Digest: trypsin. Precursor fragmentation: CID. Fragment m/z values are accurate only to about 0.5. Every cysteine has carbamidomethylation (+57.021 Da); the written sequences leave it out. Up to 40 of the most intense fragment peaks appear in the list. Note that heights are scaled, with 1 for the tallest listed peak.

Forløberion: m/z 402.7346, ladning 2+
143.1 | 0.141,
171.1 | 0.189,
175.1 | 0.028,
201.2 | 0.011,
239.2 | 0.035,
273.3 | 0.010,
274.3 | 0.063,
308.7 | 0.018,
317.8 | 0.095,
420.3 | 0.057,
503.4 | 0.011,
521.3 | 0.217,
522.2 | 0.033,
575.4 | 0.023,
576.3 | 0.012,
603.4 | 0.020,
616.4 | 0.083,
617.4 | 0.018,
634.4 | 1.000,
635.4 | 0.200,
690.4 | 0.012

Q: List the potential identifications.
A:
#1 AVLTSWK: 95%

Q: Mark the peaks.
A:
a2	143.1
b2	171.1
y5^2	317.8
y3	420.3
y4	521.3
y4 13C	522.2
y5-H2O	616.4
y5	634.4
y5 13C	635.4

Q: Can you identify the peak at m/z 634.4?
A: m/z 634.4 is due to y5, that is, the last 5 residues (LTSWK), charge 1+.

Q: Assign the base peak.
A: Peak m/z 634.4 -> y5: the last 5 residues (LTSWK), charge 1+.

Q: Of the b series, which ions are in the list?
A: b2.

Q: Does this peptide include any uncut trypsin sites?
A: No missed sites.